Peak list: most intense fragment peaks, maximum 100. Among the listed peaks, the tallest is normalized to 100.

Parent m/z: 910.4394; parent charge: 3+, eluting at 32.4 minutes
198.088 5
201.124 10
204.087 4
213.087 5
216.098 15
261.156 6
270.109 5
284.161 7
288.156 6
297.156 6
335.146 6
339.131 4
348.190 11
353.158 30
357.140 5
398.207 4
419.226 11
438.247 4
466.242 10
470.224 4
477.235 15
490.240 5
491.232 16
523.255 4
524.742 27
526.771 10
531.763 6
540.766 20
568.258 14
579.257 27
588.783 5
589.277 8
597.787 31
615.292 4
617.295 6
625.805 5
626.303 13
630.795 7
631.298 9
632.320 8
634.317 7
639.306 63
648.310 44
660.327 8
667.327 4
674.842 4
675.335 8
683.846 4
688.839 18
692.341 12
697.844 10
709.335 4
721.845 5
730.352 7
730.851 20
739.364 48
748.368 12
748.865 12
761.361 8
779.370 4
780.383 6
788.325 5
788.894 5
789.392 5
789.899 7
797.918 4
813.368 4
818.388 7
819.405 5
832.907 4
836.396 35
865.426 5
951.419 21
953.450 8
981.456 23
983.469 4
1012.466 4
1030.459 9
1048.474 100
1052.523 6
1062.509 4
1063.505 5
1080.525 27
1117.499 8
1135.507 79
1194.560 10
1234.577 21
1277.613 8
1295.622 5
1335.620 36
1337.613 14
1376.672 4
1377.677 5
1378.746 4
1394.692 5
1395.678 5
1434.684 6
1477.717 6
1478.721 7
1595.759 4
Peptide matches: {"TNHIGHTGYVNTVTVSPDGSLC(cam)ASGGK": "high"}
Modifications: carbamidomethylation on C22; Formula: C114H181N35O41S; Monoisotopic mass: 2728.2875 Da; Precursor mass error: +3.3 ppm; Bonds covered: 21 of 26; Neutral mass: 2728.296 Da
Peak labels:
* 198.088 = b2-H2O
* 201.124 = internal-TV
* 213.087 = internal-PD
* 216.098 = b2
* 261.156 = y3
* 270.109 = internal-PDG
* 284.161 = internal-VSP
* 288.156 = internal-TVS
* 335.146 = b3-H2O
* 348.190 = y4
* 353.158 = b3
* 357.140 = internal-SPDG
* 419.226 = y5
* 438.247 = a4
* 466.242 = b4
* 470.224 = internal-PDGSL
* 491.232 = b9^2+
* 524.742 = y11^2+
* 531.763 = b10-H2O^2+
* 540.766 = b10^2+
* 568.258 = y12^2+
* 579.257 = y6
* 588.783 = b11-H2O^2+
* 589.277 = b11-NH3^2+
* 597.787 = b11^2+
* 639.306 = b12-H2O^2+
* 648.310 = b12^2+
* 660.327 = b6
* 688.839 = b13-H2O^2+
* 692.341 = y7
* 697.844 = b13^2+
* 709.335 = y15-NH3^2+
* 739.364 = b14-H2O^2+
* 748.368 = b14^2+
* 748.865 = b14^2+ 13C
* 779.370 = y8
* 788.894 = b15-H2O^2+
* 789.392 = b15-NH3^2+
* 789.899 = b15-NH3^2+ 13C
* 818.388 = b8
* 832.907 = b16-NH3^2+
* 836.396 = y9
* 951.419 = y10
* 981.456 = b9
* 1030.459 = y11-H2O
* 1048.474 = y11
* 1052.523 = a10
* 1062.509 = b10-H2O
* 1063.505 = b10-NH3
* 1080.525 = b10
* 1117.499 = y12-H2O
* 1135.507 = y12
* 1194.560 = b11
* 1234.577 = y13
* 1277.613 = b12-H2O
* 1295.622 = b12
* 1335.620 = y14
* 1376.672 = b13-H2O
* 1377.677 = b13-H2O 13C
* 1394.692 = b13
* 1434.684 = y15
* 1477.717 = b14-H2O
* 1478.721 = b14-NH3

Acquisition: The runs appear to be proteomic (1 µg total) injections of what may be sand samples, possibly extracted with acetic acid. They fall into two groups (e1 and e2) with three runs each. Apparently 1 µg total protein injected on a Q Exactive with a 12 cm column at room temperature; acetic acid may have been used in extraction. Proteolysis was carried out with trypsin. Fragmented by HCD.